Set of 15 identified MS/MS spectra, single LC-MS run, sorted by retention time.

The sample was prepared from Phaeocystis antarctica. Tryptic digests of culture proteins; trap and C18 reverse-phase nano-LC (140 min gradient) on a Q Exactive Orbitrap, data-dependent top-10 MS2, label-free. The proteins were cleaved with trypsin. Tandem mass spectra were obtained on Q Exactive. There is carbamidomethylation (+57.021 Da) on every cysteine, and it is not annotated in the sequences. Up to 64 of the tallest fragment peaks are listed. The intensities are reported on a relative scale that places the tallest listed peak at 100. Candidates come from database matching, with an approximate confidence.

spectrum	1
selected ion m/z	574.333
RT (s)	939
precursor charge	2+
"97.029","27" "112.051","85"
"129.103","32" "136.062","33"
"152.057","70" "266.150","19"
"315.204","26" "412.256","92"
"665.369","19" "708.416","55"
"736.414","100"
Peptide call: RPTPAAAAPPAK, probability 0.90
Theoretical neutral mass: 1146.6509 Da | Bonds covered: 3 of 11 | Protein: Myb-like domain-containing protein (PANT1444_LOCUS1243, A0A7S0H9S8) | Position in protein: 24-35 | Precursor neutral mass: 1146.651 Da | Stretches of unproven order: R1-A7, P10-K12
Fragment matches:
129.103 y1-H2O
266.150 int APP
315.204 y3
412.256 y4
665.369 b7
708.416 a8
736.414 b8

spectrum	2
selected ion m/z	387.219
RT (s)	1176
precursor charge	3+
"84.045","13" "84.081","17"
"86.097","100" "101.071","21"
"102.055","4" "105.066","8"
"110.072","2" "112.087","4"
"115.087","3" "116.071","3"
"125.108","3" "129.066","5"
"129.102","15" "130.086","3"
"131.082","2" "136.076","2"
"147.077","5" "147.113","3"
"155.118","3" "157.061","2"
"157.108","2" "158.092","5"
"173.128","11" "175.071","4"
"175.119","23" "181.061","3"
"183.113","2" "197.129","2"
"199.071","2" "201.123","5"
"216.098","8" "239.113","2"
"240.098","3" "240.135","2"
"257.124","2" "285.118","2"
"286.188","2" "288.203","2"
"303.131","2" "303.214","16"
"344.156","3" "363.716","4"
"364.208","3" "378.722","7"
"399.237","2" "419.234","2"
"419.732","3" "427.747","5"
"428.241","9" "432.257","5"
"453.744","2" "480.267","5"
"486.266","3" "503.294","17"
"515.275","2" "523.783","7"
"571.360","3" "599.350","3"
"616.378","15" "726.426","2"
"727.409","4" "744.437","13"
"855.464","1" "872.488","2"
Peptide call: LSSQQLAEKR, probability 0.99
Theoretical neutral mass: 1158.6357 Da | Bonds covered: 9 of 9 | Protein: Uncharacterized protein (PANT1444_LOCUS3795, A0A7S0E4M1) | Position in protein: 168-177 | Precursor neutral mass: 1158.635 Da | Stretches of unproven order: none
Fragment matches:
84.045 E-H2O immonium
84.081 K-NH3 immonium
86.097 L/I immonium
101.071 Q immonium
102.055 E immonium
112.087 R-NH3 immonium
147.077 int SS-CO
157.061 int SS-H2O
157.108 y1-H2O
158.092 y1-NH3
173.128 a2
175.071 int SS
175.119 y1
183.113 b2-H2O
201.123 b2
216.098 int SQ
257.124 int QQ
285.118 int SSQ-H2O
286.188 y2-NH3
303.131 int SSQ
303.214 y2
344.156 int SQQ
363.716 y6-H2O++
364.208 y6-NH3++
427.747 y7-H2O++
428.241 y7-NH3++
432.257 y3
480.267 y8++
486.266 y4-NH3
503.294 y4
515.275 y9-NH3++
523.783 y9++
599.350 y5-NH3
616.378 y5
726.426 y6-H2O
727.409 y6-NH3
744.437 y6
855.464 y7-NH3
872.488 y7

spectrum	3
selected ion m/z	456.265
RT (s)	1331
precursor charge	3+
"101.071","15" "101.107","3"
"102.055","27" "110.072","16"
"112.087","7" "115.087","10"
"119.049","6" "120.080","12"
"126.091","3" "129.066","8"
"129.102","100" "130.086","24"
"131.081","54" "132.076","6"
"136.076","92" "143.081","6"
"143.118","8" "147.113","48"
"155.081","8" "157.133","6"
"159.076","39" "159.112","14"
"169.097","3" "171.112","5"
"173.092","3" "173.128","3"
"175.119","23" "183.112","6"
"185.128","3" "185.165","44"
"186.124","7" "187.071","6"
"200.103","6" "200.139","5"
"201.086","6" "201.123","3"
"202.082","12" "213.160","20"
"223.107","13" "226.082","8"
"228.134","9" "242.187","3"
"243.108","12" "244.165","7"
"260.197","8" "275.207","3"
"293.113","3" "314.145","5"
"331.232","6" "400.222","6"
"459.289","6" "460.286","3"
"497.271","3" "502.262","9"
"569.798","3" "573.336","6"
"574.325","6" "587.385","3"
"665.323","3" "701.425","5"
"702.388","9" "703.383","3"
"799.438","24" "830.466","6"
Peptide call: IVLNQPGGQGAGKK, probability 0.90
Theoretical neutral mass: 1365.7728 Da | Bonds covered: 6 of 13 | Protein: Ras-related protein Rab-11A (PANT1444_LOCUS3461, A0A7S0HF93) | Position in protein: 208-221 | Precursor neutral mass: 1365.773 Da | Stretches of unproven order: I1-V2, L3-Q5, G7-Q9, G10-G12
Fragment matches:
101.071 Q immonium
101.107 K immonium
129.102 y1-H2O
130.086 y1-NH3
147.113 y1
185.165 a2
213.160 b2
243.108 int GGQ
275.207 y2
314.145 int GQGA
400.222 y9++
460.286 y5
702.388 y8
799.438 y9

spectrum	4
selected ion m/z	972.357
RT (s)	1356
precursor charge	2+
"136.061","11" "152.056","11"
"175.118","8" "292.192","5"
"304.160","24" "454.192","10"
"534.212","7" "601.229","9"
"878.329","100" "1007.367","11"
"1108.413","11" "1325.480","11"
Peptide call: ELNDM(ox)GCTEPCSDDER, probability 0.90
Theoretical neutral mass: 1942.6979 Da | Bonds covered: 7 of 15 | Protein: Uncharacterized protein (PANT1444_LOCUS18593, A0A7S0HZF2) | Position in protein: 106-121 | Precursor neutral mass: 1942.699 Da | Stretches of unproven order: E1-M5, G6-C7, P10-S12
Fragment matches:
175.118 y1
304.160 y2
454.192 b4-H2O
534.212 y4
601.229 b5-H2O
878.329 y7
1007.367 y8
1108.413 y9
1325.480 y11

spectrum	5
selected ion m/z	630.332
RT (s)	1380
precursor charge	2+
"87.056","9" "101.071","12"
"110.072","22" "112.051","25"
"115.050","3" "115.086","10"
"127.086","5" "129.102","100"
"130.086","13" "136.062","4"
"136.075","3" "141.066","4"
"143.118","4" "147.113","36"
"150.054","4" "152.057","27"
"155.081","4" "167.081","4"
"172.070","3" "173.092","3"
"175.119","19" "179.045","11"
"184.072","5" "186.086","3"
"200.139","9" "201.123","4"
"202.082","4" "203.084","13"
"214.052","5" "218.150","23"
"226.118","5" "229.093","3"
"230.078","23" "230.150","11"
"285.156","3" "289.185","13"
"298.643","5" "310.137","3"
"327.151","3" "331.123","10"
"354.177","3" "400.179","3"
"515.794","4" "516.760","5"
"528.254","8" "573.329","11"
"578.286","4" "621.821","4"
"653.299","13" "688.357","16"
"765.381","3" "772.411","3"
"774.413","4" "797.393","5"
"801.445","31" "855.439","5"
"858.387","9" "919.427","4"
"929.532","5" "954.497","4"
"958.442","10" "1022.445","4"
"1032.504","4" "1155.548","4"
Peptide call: NDTKLDGNLAAK, probability 0.99
Theoretical neutral mass: 1258.6517 Da | Bonds covered: 9 of 11 | Protein: Mitochondrial outer membrane protein porin (PANT1444_LOCUS14266, A0A7S0HNL0) | Position in protein: 68-79 | Precursor neutral mass: 1258.649 Da | Stretches of unproven order: N1-D2, G7-N8
Fragment matches:
87.056 a1
129.102 y1-H2O
130.086 y1-NH3
147.113 y1
200.139 y2-H2O
201.123 y2-NH3
202.082 a2
218.150 y2
230.078 b2
285.156 int GNL
289.185 y3
331.123 b3
400.179 int LDGN
515.794 y10++
573.329 y6
621.821 p-NH3++
688.357 y7
801.445 y8
858.387 b8
929.532 y9

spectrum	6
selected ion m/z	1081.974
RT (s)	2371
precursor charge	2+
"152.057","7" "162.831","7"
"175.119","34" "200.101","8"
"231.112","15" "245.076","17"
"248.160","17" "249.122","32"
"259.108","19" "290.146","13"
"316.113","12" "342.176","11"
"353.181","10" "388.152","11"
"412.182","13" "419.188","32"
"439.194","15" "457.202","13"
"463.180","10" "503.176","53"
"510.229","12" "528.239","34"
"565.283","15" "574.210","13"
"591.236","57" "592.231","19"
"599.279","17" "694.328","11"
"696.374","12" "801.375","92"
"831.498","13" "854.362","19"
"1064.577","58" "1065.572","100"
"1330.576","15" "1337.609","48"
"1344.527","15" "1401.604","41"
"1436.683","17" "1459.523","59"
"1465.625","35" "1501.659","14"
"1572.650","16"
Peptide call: GAEGAAAAVAQM(ox)NGM(ox)PLGDEDR, probability 0.90
Theoretical neutral mass: 2161.9368 Da | Bonds covered: 8 of 21 | Protein: RRM domain-containing protein (PANT1444_LOCUS16759, A0A7S0HUR2) | Position in protein: 60-81 | Precursor neutral mass: 2161.933 Da | Stretches of unproven order: G1-A6, V9-M15, P16-L17, G18-D19
Fragment matches:
175.119 y1
200.101 int GAA
290.146 y2
419.188 y3
439.194 b6-H2O
457.202 b6
510.229 b7-H2O
528.239 b7
574.210 y5-NH3
591.236 y5
599.279 b8
801.375 y7
1330.576 y12-CH4SO
1401.604 y13-CH4SO

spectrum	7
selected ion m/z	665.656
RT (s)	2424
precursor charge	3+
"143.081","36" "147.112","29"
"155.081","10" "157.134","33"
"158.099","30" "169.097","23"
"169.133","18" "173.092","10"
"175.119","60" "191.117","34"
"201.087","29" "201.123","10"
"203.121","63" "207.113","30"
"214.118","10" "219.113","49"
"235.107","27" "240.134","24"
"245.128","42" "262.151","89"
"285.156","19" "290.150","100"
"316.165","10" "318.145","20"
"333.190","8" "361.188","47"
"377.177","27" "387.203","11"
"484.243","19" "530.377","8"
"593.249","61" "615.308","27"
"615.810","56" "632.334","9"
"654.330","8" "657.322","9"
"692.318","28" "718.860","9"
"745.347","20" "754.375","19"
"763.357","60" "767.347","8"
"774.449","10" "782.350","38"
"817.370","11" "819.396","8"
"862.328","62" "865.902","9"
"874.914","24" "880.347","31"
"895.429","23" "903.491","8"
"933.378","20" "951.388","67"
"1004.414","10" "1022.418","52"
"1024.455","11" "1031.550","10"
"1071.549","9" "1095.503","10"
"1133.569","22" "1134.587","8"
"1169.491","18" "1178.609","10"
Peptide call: MVQEAEEFQEEDKKVR, probability 0.90
Theoretical neutral mass: 1993.9415 Da | Bonds covered: 9 of 15 | Protein: Uncharacterized protein (PANT1444_LOCUS8548, A0A7S0EII7) | Position in protein: 558-573 | Precursor neutral mass: 1993.946 Da | Stretches of unproven order: M1-E4, E11-D12, K13-V15
Fragment matches:
175.119 y1
203.121 a2
530.377 y4
654.330 y10++
718.860 y11++
754.375 y12++
774.449 y6
903.491 y7
1031.550 y8
1178.609 y9

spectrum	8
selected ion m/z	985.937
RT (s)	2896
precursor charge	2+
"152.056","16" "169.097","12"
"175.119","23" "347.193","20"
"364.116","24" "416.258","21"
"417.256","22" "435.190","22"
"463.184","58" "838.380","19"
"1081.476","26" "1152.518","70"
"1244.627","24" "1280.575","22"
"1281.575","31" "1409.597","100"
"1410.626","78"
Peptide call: VSM(ox)EVEQAENEYELER, probability 0.90
Theoretical neutral mass: 1969.8575 Da | Bonds covered: 7 of 15 | Protein: Clp R domain-containing protein (PANT1444_LOCUS12026, A0A6T7S552) | Position in protein: 119-134 | Precursor neutral mass: 1969.859 Da | Stretches of unproven order: V1-E4, E9-N10, E11-E15
Fragment matches:
169.097 b2-H2O
175.119 y1
364.116 int SM(ox)E
435.190 a4
463.184 b4
838.380 y6
1081.476 y8
1152.518 y9
1280.575 y10
1281.575 y10 13C
1409.597 y11

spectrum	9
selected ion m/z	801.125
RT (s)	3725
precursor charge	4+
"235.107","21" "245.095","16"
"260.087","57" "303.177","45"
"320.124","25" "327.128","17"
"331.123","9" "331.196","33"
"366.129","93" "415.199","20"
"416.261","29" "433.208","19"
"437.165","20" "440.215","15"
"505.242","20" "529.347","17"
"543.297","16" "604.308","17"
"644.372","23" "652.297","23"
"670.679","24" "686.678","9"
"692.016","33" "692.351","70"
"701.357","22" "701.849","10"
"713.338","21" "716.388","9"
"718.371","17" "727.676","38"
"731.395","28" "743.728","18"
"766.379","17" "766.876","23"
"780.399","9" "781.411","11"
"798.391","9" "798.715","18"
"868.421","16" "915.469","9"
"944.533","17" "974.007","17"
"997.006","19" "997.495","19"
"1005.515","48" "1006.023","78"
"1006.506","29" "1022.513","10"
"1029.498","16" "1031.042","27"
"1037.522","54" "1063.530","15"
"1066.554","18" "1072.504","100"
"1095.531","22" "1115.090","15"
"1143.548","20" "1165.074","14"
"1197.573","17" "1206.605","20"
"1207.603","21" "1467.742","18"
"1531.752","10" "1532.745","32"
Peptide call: SDYASGDLGFDPM(ox)GLKPNNPSELKEM(ox)QTK, probability 0.90
Theoretical neutral mass: 3200.4642 Da | Bonds covered: 10 of 28 | Protein: Uncharacterized protein (PANT1444_LOCUS16800, A0A7S0F3J5) | Position in protein: 160-188 | Precursor neutral mass: 3200.471 Da | Stretches of unproven order: S1-Y3, S5-L8, G9-D11, P12-M13, G14-K16, P17-N19, P20-S21, E22-L23, E25-K29
Fragment matches:
260.087 int SGD
320.124 int GFD
331.123 int ASGD
366.129 b3
415.199 int PM(ox)GL
433.208 int DLGF
437.165 b4
505.242 y4-H2O
543.297 int PM(ox)GLK
652.297 y5
692.016 y18+++
692.351 y18+++ 13C
766.379 y13++
766.876 y13++ 13C
780.399 y6
798.391 y21+++
915.469 y16++
1005.515 y18-CH4SO++
1006.023 y18-CH4SO++ 13C
1022.513 y8
1037.522 y18++
1206.605 y10
1207.603 y10 13C
1467.742 y13-CH4SO
1531.752 y13

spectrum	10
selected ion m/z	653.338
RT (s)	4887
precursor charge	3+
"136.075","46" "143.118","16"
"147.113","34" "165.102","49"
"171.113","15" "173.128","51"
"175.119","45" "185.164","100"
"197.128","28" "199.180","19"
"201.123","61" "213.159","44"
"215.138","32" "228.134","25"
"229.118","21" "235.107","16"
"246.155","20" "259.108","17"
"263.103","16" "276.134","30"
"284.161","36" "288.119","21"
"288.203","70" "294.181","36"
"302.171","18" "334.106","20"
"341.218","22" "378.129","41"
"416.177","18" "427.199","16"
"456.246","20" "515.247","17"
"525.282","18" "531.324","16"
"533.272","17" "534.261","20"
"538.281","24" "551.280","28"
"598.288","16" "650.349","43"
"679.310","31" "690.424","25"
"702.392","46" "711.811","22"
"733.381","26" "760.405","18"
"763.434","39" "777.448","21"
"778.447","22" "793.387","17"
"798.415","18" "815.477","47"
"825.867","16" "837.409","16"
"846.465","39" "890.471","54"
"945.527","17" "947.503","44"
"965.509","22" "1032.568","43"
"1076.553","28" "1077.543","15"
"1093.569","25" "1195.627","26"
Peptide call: FQSISEAYSVLSDKDLR, probability 0.90
Theoretical neutral mass: 1956.9793 Da | Bonds covered: 10 of 16 | Protein: Uncharacterized protein (PANT1444_LOCUS21585, A0A7S0NGF3) | Position in protein: 92-108 | Precursor neutral mass: 1956.992 Da | Stretches of unproven order: F1-Q2, I4-A7, S12-D13, K14-D15
Fragment matches:
136.075 Y immonium
175.119 y1
259.108 b2-NH3
276.134 b2
288.119 int SEA
288.203 y2
531.324 y4
733.381 y6
798.415 y14++
846.465 y7
945.527 y8
1032.568 y9
1195.627 y10

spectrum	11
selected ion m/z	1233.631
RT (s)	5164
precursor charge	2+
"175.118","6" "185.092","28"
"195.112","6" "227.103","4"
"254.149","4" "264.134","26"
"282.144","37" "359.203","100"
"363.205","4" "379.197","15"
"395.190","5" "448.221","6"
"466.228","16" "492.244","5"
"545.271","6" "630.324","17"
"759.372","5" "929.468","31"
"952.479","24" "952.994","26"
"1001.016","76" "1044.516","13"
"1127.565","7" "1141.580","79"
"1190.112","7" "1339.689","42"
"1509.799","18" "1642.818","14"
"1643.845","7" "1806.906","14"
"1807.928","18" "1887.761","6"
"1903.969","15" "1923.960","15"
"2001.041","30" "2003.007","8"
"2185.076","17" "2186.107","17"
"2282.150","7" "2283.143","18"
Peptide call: SPPPSPPPAEGLPVVDAVEGVDPSR, probability 0.99
Theoretical neutral mass: 2465.2438 Da | Bonds covered: 15 of 24 | Protein: Uncharacterized protein (PANT1444_LOCUS21155, A0A7S0I5I1) | Position in protein: 301-325 | Precursor neutral mass: 2465.247 Da | Stretches of unproven order: P8-E10, G11-L12, P13-V15, A17-V18, G20-D22, P23-S24
Fragment matches:
175.118 y1
185.092 b2
195.112 int PP
254.149 a3
264.134 b3-H2O
282.144 b3
359.203 y3
363.205 int PPPA
379.197 b4
395.190 int PPAE
448.221 b5-H2O
466.228 b5
492.244 int PPPAE
545.271 b6-H2O
630.324 y6
759.372 y7
929.468 y9
952.479 y19++
1001.016 y20++
1044.516 y10
1127.565 b12
1141.580 y23++
1190.112 y24++
1339.689 y13
1509.799 y15
1806.906 y18
1903.969 y19
2001.041 y20
2185.076 y22
2282.150 y23
2283.143 y23 13C

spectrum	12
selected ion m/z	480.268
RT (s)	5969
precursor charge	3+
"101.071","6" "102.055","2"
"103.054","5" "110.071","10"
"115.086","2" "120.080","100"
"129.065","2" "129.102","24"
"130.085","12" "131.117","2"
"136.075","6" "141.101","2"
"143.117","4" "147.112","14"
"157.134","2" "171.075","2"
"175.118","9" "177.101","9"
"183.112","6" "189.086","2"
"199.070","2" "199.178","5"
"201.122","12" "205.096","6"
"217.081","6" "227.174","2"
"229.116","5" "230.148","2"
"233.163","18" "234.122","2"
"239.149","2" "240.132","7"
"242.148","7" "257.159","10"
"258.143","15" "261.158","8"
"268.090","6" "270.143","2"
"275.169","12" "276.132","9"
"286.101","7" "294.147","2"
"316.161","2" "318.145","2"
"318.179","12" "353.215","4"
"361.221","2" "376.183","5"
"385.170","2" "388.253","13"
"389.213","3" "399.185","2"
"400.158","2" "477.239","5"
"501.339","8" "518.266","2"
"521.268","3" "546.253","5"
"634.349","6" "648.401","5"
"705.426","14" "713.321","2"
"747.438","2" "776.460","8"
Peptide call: FLDTSVAGFLLQK, probability 0.99
Theoretical neutral mass: 1437.7868 Da | Bonds covered: 9 of 12 | Protein: Phosphoglycerate kinase (PANT1444_LOCUS16923, A0A7S0F4H3) | Position in protein: 200-212 | Precursor neutral mass: 1437.782 Da | Stretches of unproven order: F1-L2, T4-V6
Fragment matches:
101.071 Q immonium
120.080 F immonium
129.065 int AG
129.102 y1-H2O
130.085 y1-NH3
147.112 y1
171.075 int TS-H2O
177.101 int GF-CO
189.086 int TS
199.070 int DT-H2O
199.178 int LL-CO
201.122 int LD-CO
205.096 int GF
217.081 int DT
227.174 int LL
229.116 int LD
233.163 a2
242.148 int LQ
257.159 y2-H2O
258.143 y2-NH3
261.158 b2
275.169 y2
276.132 int AGF
318.179 int GFL
353.215 y6++
376.183 b3
388.253 y3
389.213 int AGFL
501.339 y4
546.253 b5-H2O
648.401 y5
705.426 y6
776.460 y7

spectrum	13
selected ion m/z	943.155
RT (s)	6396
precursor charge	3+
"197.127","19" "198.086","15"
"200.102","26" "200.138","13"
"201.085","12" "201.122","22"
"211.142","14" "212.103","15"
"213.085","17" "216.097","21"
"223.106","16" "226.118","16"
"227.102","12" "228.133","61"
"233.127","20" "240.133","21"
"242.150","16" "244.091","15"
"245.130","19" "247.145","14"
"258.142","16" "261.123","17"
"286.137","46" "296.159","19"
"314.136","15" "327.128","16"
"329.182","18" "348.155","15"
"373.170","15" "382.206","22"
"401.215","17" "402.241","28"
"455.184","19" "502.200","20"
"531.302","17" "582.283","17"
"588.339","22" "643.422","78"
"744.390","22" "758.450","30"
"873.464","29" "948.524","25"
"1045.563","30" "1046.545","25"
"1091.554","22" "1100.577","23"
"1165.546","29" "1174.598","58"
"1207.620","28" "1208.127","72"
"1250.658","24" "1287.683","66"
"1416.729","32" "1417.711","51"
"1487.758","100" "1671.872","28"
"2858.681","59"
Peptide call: ADVQGSAQALSQAIAELETADDKLQVR, probability 0.90
Theoretical neutral mass: 2826.4359 Da | Bonds covered: 12 of 26 | Protein: Translation initiation factor IF-2, chloroplastic (PANT1444_LOCUS15915, A0A7S0F1A9) | Position in protein: 607-633 | Precursor neutral mass: 2826.443 Da | Stretches of unproven order: A1-V3, G5-Q12, A13-I14, T19-A20, K23-L24, Q25-R27
Fragment matches:
198.086 int GSA-H2O
216.097 int GSA
258.142 a3
286.137 b3
329.182 int LSQ
402.241 y3
643.422 y5
744.390 y13++
758.450 y6
873.464 y7
1045.563 y9
1091.554 y20-NH3++
1174.598 y10
1207.620 y23++
1208.127 y23++ 13C
1287.683 y11
1416.729 y12
1487.758 y13
1671.872 y15

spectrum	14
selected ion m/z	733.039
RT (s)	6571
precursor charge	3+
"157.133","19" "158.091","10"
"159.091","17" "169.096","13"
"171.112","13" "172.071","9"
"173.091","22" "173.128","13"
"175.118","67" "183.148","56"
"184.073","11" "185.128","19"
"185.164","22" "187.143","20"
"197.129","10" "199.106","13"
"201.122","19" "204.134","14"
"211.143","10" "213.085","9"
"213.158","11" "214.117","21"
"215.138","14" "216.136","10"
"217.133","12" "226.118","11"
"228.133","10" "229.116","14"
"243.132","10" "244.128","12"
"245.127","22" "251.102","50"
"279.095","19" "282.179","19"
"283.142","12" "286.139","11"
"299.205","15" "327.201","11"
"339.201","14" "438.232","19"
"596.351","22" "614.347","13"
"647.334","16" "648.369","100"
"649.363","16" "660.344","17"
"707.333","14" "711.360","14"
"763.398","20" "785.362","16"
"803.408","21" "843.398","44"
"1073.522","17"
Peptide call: VGGLIGDCAPLAYFDPLGFSK, probability 0.90
Theoretical neutral mass: 2196.0925 Da | Bonds covered: 7 of 20 | Protein: Uncharacterized protein (PANT1444_LOCUS1694, A0A7S0E1K9) | Position in protein: 31-51 | Precursor neutral mass: 2196.095 Da | Stretches of unproven order: V1-G3, I5-A9, P10-A12, Y13-F14, P16-L17, G18-K21
Fragment matches:
214.117 b3
216.136 y2-H2O
228.133 int GGL
282.179 int APL
286.139 int IGD
299.205 a4
327.201 b4
438.232 y4
648.369 y6
707.333 int PLAYFD
763.398 y7
843.398 b9
1073.522 y9

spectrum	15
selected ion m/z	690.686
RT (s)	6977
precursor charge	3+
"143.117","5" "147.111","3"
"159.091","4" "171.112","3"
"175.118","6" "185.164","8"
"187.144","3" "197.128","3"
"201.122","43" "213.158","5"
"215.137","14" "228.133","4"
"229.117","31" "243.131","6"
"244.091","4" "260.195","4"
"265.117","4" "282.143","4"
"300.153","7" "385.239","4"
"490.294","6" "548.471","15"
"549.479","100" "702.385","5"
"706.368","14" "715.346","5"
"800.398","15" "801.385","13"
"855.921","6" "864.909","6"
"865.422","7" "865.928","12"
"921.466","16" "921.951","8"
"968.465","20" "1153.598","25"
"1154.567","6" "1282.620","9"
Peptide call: VEIEGLFEGKDFSETLTR, probability 0.99
Theoretical neutral mass: 2069.0317 Da | Bonds covered: 8 of 17 | Protein: Uncharacterized protein (PANT1444_LOCUS8548, A0A7S0EII7) | Position in protein: 322-339 | Precursor neutral mass: 2069.036 Da | Stretches of unproven order: V1-E2, I3-E4, G5-L6, E8-K10, D11-F12, S13-E14, T15-T17
Fragment matches:
143.117 int GL-CO
171.112 int GL
175.118 y1
187.144 int TL-CO
197.128 int TL-H2O
201.122 a2
215.137 int TL
229.117 b2
243.131 int EI
282.143 int IEG-H2O
300.153 int IEG
490.294 y4
706.368 y6
715.346 y12++
800.398 y14++
855.921 y15-H2O++
921.466 y16++
968.465 y8
1282.620 y11